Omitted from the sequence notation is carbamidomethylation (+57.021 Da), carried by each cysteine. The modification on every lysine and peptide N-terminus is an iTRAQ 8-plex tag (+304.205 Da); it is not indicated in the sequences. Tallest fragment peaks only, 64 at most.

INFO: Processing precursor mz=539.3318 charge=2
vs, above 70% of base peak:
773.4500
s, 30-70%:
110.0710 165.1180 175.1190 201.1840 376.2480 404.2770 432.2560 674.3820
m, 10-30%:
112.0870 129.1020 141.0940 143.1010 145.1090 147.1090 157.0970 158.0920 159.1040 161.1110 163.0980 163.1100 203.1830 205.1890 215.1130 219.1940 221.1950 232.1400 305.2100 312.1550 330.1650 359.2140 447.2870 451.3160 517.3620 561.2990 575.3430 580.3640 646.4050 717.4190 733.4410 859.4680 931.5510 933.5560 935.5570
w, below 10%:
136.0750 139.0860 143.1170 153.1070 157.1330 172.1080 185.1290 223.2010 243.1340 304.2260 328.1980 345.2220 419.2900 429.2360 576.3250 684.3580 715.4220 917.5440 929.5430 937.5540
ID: VLESLGR (99%)
PTMs: only the fixed ones | Molecular formula: C40[13C]7H84N13[15N]O14 | Error: -0.6 ppm | Explained intensity: 34% | From protein: Ancillary SecYEG translocon subunit/Cell division coordinator CpoB TPR domain-containing protein (PTTT1_LOCUS40131, A0A8J9SBI4) | Taxon: Phaeodactylum tricornutum
Matched peaks: b1 = 404.2770 | y1 = 175.1190 | y4 = 432.2560 | y6 = 674.3820 | y5 = 561.2990 | y2-NH3 = 215.1130 | y1-NH3 = 158.0920 | cleaved tag = 305.2100 | b2 = 517.3620 | b3 = 646.4050 | b4 = 733.4410 | imm(R-NH3) = 112.0870 | internal-LES = 330.1650 | internal-LES-H2O = 312.1550 | y2 = 232.1400 | y3 = 345.2220 | y3-NH3 = 328.1980 | b4-H2O = 715.4220

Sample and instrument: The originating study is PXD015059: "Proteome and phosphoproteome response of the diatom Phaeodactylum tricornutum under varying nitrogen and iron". The sample derives from Phaeodactylum tricornutum. Recorded for this sample: material: cells. The protein sample was treated with trypsin for digestion. MS/MS acquired on LTQ Orbitrap Velos.